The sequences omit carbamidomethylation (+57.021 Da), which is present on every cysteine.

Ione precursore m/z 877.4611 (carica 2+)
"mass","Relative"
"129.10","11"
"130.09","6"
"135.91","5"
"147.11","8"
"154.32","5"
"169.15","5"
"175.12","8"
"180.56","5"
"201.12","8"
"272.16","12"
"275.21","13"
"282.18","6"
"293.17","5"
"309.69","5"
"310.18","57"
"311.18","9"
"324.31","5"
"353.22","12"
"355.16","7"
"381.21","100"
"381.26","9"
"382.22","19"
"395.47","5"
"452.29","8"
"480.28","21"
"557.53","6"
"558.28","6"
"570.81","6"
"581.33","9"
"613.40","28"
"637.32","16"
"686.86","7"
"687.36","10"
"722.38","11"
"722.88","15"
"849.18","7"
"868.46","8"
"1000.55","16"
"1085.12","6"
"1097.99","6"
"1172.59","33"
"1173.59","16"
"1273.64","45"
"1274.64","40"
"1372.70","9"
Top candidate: no confident match
Neutral mass: 1752.908 Da

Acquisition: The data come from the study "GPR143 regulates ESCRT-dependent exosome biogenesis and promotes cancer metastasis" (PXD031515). Organism(s): Homo sapiens. The instrument was Q Exactive. The fragment scans are low resolution (about ±0.5 m/z).